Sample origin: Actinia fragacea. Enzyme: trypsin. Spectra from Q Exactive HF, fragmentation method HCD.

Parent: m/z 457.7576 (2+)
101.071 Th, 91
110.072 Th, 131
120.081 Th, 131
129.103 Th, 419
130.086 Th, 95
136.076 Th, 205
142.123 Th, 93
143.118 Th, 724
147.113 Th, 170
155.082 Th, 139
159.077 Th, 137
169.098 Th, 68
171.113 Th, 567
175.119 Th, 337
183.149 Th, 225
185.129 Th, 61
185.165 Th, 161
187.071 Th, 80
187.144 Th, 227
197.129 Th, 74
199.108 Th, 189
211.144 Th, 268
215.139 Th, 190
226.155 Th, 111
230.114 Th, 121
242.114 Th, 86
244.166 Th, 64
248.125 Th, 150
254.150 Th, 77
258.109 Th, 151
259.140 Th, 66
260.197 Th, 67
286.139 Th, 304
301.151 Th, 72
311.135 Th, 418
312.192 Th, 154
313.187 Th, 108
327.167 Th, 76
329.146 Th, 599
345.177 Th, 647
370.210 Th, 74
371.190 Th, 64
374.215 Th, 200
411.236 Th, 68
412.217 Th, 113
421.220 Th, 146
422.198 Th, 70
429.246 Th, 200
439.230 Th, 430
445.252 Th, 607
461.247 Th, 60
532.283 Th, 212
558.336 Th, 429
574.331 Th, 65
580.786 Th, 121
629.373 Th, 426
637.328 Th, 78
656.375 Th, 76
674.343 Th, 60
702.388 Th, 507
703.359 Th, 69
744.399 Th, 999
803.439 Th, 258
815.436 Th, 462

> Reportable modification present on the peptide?
No modifications to list.

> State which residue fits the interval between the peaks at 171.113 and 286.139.
gap=115.026; residue=aspartate (D); residue mass=115.027

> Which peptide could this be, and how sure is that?
VADALAAQR
ID confidence: 0.99

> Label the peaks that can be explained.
[(175.119, "y1+"), (374.215, "y3+"), (445.252, "y4+"), (558.336, "y5+"), (629.373, "y6+"), (744.399, "y7+"), (815.436, "y8+"), (171.113, "b2+"), (286.139, "b3+"), (143.118, "a2+"), (258.109, "int ADA"), (371.190, "int ADAL"), (101.071, "Imm-Q")]

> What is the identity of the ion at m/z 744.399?
The m/z 744.399 peak is y7+, meaning the last 7 residues (DALAAQR), charge 1+.

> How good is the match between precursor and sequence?
The error is +2.8 ppm, given a calculated m/z of 457.7563.

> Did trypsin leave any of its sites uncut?
No missed cleavages.

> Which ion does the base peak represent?
m/z 744.399 is due to y7+, that is, the last 7 residues (DALAAQR), charge 1+.